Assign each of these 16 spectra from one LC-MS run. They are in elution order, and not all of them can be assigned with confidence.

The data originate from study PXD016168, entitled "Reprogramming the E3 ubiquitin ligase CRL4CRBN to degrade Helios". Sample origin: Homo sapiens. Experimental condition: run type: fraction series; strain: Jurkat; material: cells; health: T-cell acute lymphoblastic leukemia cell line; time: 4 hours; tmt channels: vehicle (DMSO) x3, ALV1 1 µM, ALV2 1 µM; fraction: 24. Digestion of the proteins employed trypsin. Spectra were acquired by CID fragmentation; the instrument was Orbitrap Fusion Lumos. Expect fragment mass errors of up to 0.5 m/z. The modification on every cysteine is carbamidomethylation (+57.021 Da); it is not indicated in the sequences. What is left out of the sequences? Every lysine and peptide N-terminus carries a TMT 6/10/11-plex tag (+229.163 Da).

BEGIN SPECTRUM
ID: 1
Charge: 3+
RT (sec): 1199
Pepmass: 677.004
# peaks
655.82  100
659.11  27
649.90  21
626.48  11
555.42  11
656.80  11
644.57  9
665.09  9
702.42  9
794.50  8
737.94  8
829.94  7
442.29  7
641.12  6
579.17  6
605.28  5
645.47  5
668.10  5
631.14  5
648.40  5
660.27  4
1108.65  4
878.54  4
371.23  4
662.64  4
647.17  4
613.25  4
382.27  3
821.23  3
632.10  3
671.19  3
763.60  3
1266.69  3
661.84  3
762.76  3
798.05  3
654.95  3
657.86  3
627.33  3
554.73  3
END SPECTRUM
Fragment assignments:
371.23 → y3
442.29 → y4
555.42 → y5
626.48 → y6
763.60 → y7
382.27 → y7++
1108.65 → y10
1266.69 → b9
702.42 → b10++
737.94 → b11++
794.50 → b12++
829.94 → b13++
627.33 → y6 13C
Best candidate: SQM(ox)NSQTEDHALAPVR
Match confidence: 99%
Molecular formula: C80[13C]4H138N25[15N]O30S
Matched intensity: 24%
Taxon: Homo sapiens

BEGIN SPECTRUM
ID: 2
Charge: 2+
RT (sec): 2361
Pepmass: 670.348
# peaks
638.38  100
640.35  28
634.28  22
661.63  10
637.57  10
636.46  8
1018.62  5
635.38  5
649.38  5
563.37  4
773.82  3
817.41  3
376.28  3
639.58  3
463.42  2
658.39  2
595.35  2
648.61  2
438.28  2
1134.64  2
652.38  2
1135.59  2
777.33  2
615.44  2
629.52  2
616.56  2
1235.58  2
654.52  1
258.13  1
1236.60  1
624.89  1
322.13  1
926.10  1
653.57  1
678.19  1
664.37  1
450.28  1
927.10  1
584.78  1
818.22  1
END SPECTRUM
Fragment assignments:
563.37 → b3
1018.62 → b8
661.63 → precursor-H2O++
Best candidate: GYLPGTAEM(ox)R
Match confidence: 90%
Molecular formula: C55[13C]4H95N14[15N]O18S
Matched intensity: 8%
Taxon: Homo sapiens

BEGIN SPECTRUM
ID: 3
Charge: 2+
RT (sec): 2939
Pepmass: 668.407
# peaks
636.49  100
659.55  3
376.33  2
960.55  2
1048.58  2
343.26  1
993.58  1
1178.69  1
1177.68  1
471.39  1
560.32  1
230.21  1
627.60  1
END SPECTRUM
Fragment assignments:
376.33 → y1
993.58 → y7
343.26 → b1
471.39 → b2
960.55 → b7
659.55 → precursor-H2O++
Best candidate: LQSGM(ox)VVK
Match confidence: 85%
Competing matches: another sequence or form, 15%
Molecular formula: C53[13C]8H108N12[15N]2O16S
Matched intensity: 8%
Taxon: Homo sapiens

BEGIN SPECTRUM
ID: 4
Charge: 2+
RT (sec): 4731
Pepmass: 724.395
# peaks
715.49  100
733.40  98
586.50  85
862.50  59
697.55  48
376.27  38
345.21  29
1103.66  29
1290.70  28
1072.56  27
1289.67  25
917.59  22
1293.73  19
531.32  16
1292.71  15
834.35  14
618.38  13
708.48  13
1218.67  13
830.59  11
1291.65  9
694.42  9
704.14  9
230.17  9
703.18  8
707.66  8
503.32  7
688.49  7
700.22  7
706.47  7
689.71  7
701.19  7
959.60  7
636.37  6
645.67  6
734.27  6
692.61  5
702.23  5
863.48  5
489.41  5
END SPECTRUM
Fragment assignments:
376.27 → y1
489.41 → y2
586.50 → y3
830.59 → y5
917.59 → y6
1103.66 → y7
345.21 → b1
531.32 → b2
618.38 → b3
733.40 → b4
862.50 → b5
959.60 → b6
1072.56 → b7
697.55 → y4-H2O
503.32 → a2
734.27 → b4 13C
863.48 → b5 13C
Best candidate: DWSDEPIK
Match confidence: 65%
Competing matches: DWSDEPLK, 35%

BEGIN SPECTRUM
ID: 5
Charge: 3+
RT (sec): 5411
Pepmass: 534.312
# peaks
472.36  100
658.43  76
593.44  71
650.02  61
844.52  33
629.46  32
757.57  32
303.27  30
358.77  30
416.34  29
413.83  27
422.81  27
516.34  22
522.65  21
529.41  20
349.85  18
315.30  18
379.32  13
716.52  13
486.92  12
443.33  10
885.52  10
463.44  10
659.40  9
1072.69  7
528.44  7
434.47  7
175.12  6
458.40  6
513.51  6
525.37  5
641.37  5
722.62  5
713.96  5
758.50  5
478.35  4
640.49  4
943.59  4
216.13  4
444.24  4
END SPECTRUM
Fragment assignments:
175.12 → y1
303.27 → y2
416.34 → y3
529.41 → y4
658.43 → y5
757.57 → y6
379.32 → y6++
885.52 → y7
443.33 → y7++
486.92 → y8++
516.34 → b3
629.46 → b4
315.30 → b4++
716.52 → b5
358.77 → b5++
844.52 → b6
422.81 → b6++
943.59 → b7
472.36 → b7++
1072.69 → b8
593.44 → b9++
650.02 → b10++
713.96 → b11++
640.49 → y5-H2O
434.47 → y7-H2O++
413.83 → b6-H2O++
463.44 → b7-H2O++
659.40 → y5 13C
758.50 → y6 13C
Best candidate: GTQLSQVEILQR
Match confidence: 99%
Molecular formula: C66[13C]4H122N19[15N]O22
Matched intensity: 89%
Taxon: Homo sapiens

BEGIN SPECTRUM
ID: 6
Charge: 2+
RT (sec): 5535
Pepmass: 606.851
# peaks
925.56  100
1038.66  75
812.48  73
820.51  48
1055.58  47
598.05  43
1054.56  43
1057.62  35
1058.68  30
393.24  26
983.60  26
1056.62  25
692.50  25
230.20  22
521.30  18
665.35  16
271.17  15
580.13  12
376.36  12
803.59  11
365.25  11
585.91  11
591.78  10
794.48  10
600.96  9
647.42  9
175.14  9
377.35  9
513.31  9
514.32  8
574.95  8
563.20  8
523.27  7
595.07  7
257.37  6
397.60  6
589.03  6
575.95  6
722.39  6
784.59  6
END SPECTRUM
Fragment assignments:
175.14 → y1
692.50 → y6
820.51 → y7
393.24 → b1
521.30 → b2
665.35 → b4
812.48 → b5
925.56 → b6
1038.66 → b7
271.17 → y2-NH3
647.42 → b4-H2O
794.48 → b5-H2O
365.25 → a1
784.59 → a5
598.05 → precursor-H2O++
Best candidate: YQGSFILR
Match confidence: 99%
Molecular formula: C54[13C]4H90N13[15N]O14
Matched intensity: 56%
Taxon: Homo sapiens

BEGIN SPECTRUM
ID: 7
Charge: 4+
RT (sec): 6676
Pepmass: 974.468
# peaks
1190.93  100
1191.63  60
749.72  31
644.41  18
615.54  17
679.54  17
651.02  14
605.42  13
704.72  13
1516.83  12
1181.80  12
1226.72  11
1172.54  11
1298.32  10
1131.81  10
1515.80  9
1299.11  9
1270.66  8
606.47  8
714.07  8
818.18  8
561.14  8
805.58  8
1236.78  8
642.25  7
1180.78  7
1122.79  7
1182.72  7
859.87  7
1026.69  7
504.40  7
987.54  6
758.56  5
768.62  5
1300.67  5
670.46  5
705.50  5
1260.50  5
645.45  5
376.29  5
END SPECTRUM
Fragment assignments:
376.29 → y1
504.40 → y2
605.42 → y3
805.58 → y5
561.14 → y8++
704.72 → y11++
768.62 → y12++
818.18 → y13++
1190.93 → y21++
1298.32 → y24++
644.41 → b4
987.54 → b7
1172.54 → b9
615.54 → b10++
1300.67 → b11
651.02 → b11++
679.54 → b12++
1515.80 → b14
758.56 → b14++
1180.78 → b23++
1181.80 → y21-H2O++
645.45 → b4 13C
Best candidate: EEGVSQQGQGAGSAPSGSGSSWVQGDDPSMSLTQK
Match confidence: 90%
Molecular formula: C155[13C]8H258N44[15N]2O62S
Matched intensity: 58%
Taxon: Homo sapiens

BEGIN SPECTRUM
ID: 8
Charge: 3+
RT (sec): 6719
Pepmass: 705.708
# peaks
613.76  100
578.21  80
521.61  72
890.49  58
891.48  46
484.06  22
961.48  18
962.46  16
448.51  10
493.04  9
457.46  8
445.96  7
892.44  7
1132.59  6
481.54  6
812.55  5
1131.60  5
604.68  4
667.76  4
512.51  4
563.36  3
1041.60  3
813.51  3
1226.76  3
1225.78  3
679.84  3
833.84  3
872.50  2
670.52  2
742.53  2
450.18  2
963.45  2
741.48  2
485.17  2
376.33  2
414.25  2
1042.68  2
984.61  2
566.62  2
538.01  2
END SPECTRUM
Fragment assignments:
450.18 → y3
563.36 → y4
890.49 → y7
445.96 → y7++
961.48 → y8
1131.60 → y10
566.62 → y10++
670.52 → b4
741.48 → b5
812.55 → b6
984.61 → b8
493.04 → b8++
1041.60 → b9
521.61 → b9++
578.21 → b10++
1225.78 → b11
613.76 → b11++
872.50 → y7-H2O
448.51 → b7-H2O++
484.06 → b8-H2O++
512.51 → b9-H2O++
813.51 → b6 13C
1042.68 → b9 13C
Best candidate: IQQAAATAGLAPTELCDR
Match confidence: 99%
Molecular formula: C86[13C]4H152N25[15N]O30S
Matched intensity: 78%
Taxon: Homo sapiens

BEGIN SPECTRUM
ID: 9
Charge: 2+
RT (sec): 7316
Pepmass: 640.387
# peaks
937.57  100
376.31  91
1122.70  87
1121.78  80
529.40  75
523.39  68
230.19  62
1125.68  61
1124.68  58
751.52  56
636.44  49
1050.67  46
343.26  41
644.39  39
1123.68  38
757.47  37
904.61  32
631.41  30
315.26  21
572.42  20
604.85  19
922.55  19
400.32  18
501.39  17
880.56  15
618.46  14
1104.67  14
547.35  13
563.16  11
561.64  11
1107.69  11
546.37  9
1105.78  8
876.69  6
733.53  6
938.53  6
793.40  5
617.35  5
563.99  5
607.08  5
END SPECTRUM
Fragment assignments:
376.31 → y1
523.39 → y2
636.44 → y3
751.52 → y4
880.56 → y5
937.57 → y6
343.26 → b1
400.32 → b2
529.40 → b3
644.39 → b4
757.47 → b5
904.61 → b6
618.46 → y3-H2O
733.53 → y4-H2O
315.26 → a1
501.39 → a3
876.69 → a6
631.41 → precursor-H2O++
938.53 → y6 13C
Best candidate: LGEDIFK
Match confidence: 99%
Molecular formula: C54[13C]8H100N10[15N]2O16
Matched intensity: 55%
Taxon: Homo sapiens

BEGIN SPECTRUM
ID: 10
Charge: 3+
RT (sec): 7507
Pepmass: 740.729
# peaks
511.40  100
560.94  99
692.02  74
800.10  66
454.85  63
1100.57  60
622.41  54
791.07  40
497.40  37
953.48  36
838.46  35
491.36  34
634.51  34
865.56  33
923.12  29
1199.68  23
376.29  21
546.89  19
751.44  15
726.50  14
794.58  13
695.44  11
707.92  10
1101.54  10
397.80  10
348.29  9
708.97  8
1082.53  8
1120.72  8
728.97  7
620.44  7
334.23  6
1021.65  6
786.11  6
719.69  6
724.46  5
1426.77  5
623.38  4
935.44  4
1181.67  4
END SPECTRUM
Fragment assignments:
376.29 → y1
491.36 → y2
622.41 → y3
751.44 → y4
838.46 → y5
953.48 → y6
1100.57 → y7
1199.68 → y8
1426.77 → y10
695.44 → b4
348.29 → b4++
794.58 → b5
397.80 → b5++
454.85 → b6++
1021.65 → b7
511.40 → b7++
1120.72 → b8
560.94 → b8++
634.51 → b9++
692.02 → b10++
800.10 → b12++
865.56 → b13++
923.12 → b14++
935.44 → y6-H2O
1082.53 → y7-H2O
1181.67 → y8-H2O
726.50 → b11-H2O++
791.07 → b12-H2O++
623.38 → y3 13C
1101.54 → y7 13C
Best candidate: LQSHVNIVFDSEMDK
Match confidence: 99%
Molecular formula: C92[13C]8H160N22[15N]2O30S
Matched intensity: 89%
Taxon: Homo sapiens

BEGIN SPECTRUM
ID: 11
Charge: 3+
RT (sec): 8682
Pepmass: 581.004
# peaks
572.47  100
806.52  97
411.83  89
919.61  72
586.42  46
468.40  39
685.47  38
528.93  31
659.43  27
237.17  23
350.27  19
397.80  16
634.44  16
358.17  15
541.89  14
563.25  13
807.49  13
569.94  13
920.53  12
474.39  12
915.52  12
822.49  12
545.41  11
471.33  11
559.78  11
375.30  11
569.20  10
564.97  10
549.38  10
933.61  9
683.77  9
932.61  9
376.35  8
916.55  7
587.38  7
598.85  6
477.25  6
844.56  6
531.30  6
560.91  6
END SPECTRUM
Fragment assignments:
375.30 → y3
474.39 → y4
545.41 → y5
659.43 → y6
806.52 → y7
919.61 → y8
528.93 → y9++
471.33 → b2
586.42 → b3
685.47 → b4
822.49 → b5
411.83 → b5++
468.40 → b6++
541.89 → b7++
598.85 → b8++
634.44 → b9++
358.17 → b1 or y3-NH3
587.38 → b3 13C
807.49 → y7 13C
920.53 → y8 13C
Best candidate: QIDVHIFNAVSLR
Match confidence: 99%
Molecular formula: C76[13C]4H130N21[15N]O21
Matched intensity: 66%
Taxon: Homo sapiens

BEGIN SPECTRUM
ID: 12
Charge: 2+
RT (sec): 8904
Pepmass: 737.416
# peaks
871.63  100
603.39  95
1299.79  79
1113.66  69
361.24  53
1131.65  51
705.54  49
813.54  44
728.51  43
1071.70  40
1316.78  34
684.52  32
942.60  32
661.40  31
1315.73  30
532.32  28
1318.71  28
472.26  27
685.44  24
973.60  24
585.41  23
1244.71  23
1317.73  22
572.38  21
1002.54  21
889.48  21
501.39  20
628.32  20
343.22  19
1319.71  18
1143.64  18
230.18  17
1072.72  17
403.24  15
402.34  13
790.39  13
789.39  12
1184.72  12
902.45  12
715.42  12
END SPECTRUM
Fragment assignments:
361.24 → y2
603.39 → y4
789.39 → y6
902.45 → y7
973.60 → y8
1143.64 → y10
402.34 → b2
501.39 → b3
572.38 → b4
871.63 → b7
1113.66 → b9
1299.79 → b10
343.22 → y2-H2O
472.26 → y3-H2O
585.41 → y4-H2O
728.51 → precursor-H2O++
Best candidate: TAVAIADLEWR
Match confidence: 99%
Molecular formula: C64[13C]4H109N16[15N]O19
Matched intensity: 50%
Taxon: Homo sapiens

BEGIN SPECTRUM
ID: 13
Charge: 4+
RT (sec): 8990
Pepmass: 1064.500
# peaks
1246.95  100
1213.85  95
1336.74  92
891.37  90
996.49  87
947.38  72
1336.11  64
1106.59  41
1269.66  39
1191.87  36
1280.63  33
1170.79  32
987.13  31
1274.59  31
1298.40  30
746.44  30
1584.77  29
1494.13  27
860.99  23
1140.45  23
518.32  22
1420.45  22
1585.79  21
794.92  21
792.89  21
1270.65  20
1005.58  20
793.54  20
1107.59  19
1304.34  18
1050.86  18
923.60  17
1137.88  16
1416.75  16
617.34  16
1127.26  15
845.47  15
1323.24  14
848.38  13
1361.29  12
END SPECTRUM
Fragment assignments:
518.32 → y5
617.34 → y6
746.44 → y7
845.47 → y8
1005.58 → y9
1106.59 → y10
1269.66 → y11
1416.75 → y12
1584.77 → y14
792.89 → y14++
1361.29 → y23++
1127.26 → b18++
1191.87 → b19++
794.92 → b19+++
848.38 → b20+++
1336.11 → b21++
891.37 → b21+++
923.60 → b22+++
1420.45 → b23++
947.38 → b23+++
1494.13 → b24++
1050.86 → b25+++
1137.88 → b27+++
1170.79 → b28+++
1213.85 → b29+++
1246.95 → b30+++
1280.63 → b31+++
1323.24 → b33+++
996.49 → b24+++ or b16++
1304.34 → b32+++ or y22++
1107.59 → y10 13C
1270.65 → y11 13C
1585.79 → y14 13C
Best candidate: GINQHVQNGYHGIVMNNFECEPAFYTCVEVTAGNR
Match confidence: 99%
Molecular formula: C181[13C]4H277N52[15N]O57S3
Matched intensity: 82%
Taxon: Homo sapiens

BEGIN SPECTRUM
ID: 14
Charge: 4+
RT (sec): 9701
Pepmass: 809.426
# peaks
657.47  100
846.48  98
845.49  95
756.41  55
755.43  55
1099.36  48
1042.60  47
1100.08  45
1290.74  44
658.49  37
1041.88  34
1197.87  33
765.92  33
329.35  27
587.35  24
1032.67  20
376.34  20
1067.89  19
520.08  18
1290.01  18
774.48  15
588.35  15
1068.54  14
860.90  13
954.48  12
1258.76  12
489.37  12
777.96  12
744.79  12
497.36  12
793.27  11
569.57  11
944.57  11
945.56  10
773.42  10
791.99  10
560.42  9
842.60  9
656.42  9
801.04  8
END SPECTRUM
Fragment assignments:
376.34 → y1
489.37 → y2
560.42 → y3
657.47 → y4
329.35 → y4++
842.60 → y6
520.08 → y8++
944.57 → y16++
1041.88 → b17++
1099.36 → b18++
1290.01 → b22++
846.48 → b13-H2O++
1032.67 → b17-H2O++
658.49 → y4 13C
Best candidate: TEFTQGMILPTM(ox)NGESVDPVGQPALK
Match confidence: 70%
Competing matches: TEFTQGM(ox)ILPTMNGESVDPVGQPALK, 20%
Taxon: Homo sapiens

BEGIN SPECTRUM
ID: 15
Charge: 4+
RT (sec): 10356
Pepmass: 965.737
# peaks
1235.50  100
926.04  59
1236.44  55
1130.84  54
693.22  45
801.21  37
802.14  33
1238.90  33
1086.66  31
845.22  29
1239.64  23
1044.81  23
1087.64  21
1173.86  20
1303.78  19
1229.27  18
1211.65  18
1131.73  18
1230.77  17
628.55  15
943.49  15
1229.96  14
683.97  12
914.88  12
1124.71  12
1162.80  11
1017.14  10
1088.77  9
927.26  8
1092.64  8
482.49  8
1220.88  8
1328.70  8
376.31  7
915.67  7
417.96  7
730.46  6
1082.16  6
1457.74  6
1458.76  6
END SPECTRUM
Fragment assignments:
376.31 → y1
417.96 → y3++
482.49 → y4++
1092.64 → y5
628.55 → y6++
693.22 → y7++
801.21 → y9++
914.88 → y11++
730.46 → b4
1086.66 → b7
1328.70 → b9
1457.74 → b10
1130.84 → b16++
1238.90 → b18++
1229.96 → b18-H2O++ or b18-NH3++
1087.64 → b7 13C
1458.76 → b10 13C
Best candidate: LMQQLQDLEECREELDTDEYEETKK
Match confidence: 99%
Molecular formula: C155[13C]12H270N37[15N]3O59S2
Matched intensity: 37%
Taxon: Homo sapiens

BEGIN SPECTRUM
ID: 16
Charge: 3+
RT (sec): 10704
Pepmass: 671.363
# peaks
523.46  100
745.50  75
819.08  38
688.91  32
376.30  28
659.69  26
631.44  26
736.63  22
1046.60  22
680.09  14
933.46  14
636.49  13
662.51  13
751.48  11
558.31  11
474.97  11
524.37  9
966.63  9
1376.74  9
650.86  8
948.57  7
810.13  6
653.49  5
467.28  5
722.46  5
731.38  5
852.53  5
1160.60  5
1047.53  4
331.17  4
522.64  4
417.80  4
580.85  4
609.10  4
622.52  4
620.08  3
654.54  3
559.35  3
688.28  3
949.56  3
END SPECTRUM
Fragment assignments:
376.30 → y1
523.46 → y2
636.49 → y3
751.48 → y4
852.53 → y5
966.63 → y6
688.28 → b4
933.46 → b6
467.28 → b6++
1046.60 → b7
1160.60 → b8
580.85 → b8++
631.44 → b9++
1376.74 → b10
688.91 → b10++
745.50 → b11++
819.08 → b12++
948.57 → y6-H2O
474.97 → y6-H2O++
622.52 → b9-H2O++
680.09 → b10-H2O++
736.63 → b11-H2O++
810.13 → b12-H2O++
524.37 → y2 13C
1047.53 → b7 13C
Best candidate: SLEEMNINTDIFK
Match confidence: 99%
Molecular formula: C83[13C]8H148N18[15N]2O28S
Matched intensity: 82%
Taxon: Homo sapiens